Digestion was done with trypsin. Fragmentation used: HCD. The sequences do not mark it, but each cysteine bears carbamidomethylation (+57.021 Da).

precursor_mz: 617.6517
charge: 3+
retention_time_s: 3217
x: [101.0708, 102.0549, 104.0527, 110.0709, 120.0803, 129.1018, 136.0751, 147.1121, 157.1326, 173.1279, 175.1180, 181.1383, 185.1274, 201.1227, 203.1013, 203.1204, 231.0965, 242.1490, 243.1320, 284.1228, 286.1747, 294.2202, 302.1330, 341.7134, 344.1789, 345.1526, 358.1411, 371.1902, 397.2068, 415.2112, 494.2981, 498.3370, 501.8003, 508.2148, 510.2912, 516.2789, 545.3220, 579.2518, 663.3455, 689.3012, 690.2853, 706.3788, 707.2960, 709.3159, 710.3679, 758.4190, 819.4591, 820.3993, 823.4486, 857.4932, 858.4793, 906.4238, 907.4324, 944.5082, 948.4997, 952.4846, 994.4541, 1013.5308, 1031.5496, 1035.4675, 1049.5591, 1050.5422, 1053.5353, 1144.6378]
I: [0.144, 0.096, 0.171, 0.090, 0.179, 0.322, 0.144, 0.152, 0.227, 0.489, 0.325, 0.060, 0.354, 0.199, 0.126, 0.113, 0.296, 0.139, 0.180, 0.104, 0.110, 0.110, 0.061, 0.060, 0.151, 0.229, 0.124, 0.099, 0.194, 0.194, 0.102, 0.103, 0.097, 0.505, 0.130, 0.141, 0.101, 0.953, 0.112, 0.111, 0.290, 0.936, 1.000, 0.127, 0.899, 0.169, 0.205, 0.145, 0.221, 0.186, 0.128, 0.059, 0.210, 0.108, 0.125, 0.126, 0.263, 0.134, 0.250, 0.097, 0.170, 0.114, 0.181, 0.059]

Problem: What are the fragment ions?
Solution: y1 +R 175.1180, y4 +SMD 508.2148, y5 +A 579.2518, y7 +IQ 820.3993, y8 +S 907.4324, y9 +S 994.4541, b2++ +KK 129.1018, b4 +LQ 498.3370, b6 +EM 758.4190, b7 +V 857.4932, b8 +S 944.5082, b9 +S 1031.5496, b9++ 516.2789, b10 +I 1144.6378, y6-H2O 689.3012, y6-NH3 690.2853, y6-H2O++ 345.1526, b9-H2O 1013.5308, int LQE 371.1902, imm. Q 101.0708, imm. E 102.0549, imm. M 104.0527

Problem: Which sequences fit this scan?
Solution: KKLQEMVSSIQASMDR, 0.99

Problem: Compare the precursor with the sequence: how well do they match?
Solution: Since the calculated m/z is 617.6536, the error works out to -3.1 ppm.

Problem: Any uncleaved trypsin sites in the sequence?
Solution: 2 found, after K1 and K2.